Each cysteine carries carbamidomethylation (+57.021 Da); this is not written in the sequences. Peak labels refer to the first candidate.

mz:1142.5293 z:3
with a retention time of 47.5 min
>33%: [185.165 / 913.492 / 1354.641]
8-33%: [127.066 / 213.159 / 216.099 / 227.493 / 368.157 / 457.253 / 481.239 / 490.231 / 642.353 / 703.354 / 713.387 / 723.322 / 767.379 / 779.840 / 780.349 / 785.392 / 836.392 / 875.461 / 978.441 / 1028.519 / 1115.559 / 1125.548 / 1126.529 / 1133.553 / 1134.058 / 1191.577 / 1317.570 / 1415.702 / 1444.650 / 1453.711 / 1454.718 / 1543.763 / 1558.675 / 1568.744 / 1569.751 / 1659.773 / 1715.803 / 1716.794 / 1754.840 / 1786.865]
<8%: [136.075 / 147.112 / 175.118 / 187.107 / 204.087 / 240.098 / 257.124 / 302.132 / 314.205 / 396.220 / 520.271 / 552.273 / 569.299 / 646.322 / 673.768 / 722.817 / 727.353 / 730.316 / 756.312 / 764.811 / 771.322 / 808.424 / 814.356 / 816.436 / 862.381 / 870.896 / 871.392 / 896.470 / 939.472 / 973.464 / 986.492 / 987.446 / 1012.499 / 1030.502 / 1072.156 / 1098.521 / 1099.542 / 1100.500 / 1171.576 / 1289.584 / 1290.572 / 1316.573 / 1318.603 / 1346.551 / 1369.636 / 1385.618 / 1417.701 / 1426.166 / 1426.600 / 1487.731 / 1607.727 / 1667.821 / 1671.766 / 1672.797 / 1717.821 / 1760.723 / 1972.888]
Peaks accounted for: 147.112 (y1+) | 490.231 (y4+) | 646.322 (y5+) | 703.354 (y6+) | 816.436 (y7+) | 913.492 (y8+) | 457.253 (y8++) | 1028.519 (y9+) | 1191.577 (y10+) | 1354.641 (y11+) | 1453.711 (y12+) | 727.353 (y12++) | 1568.744 (y13+) | 1667.821 (y14+) | 1754.840 (y15+) | 1289.584 (y22++) | 213.159 (b2+) | 314.205 (b3+) | 1100.500 (b10+) | 1316.573 (b12+) | 1444.650 (b13+) | 722.817 (b13++) | 1558.675 (b14+) | 779.840 (b14++) | 1671.766 (b15+) | 836.392 (b15++) | 1972.888 (b18+) | 896.470 (y8-NH3+) | 1426.600 (b13-H2O+) | 771.322 (b14-NH3++) | 870.896 (b16-H2O++) | 871.392 (b16-NH3++) | 978.441 (b18-NH3++) | 185.165 (a2+) | 187.107 (internal SV) | 216.099 (internal TN) | 302.132 (internal SVD) | 136.075 (imm(Y)) | 723.322 (b13++ iso1) | 780.349 (b14++ iso1) | 1317.570 (b12+ iso1) | 1454.718 (y12+ iso1) | 1569.751 (y13+ iso1)
Candidate: VITNFN[Deamidated]SAHDTDQNLSVDVYYDPLGRPMDK (confidence 65%); else VITN[Deamidated]FNSAHDTDQNLSVDVYYDPLGRPMDK (confidence 30%)
Too few site-determining ions to place the modification firmly.
Source protein: Protein-glutamine gamma-glutamyltransferase E (TGM3, A6QP57) | Protein positions: 292-321 | Precursor neutral mass: 3424.566 Da

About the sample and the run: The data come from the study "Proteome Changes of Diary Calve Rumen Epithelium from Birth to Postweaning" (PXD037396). The sample comes from Bos taurus. Digestion was done with trypsin. Data were collected with HCD fragmentation on Q Exactive HF.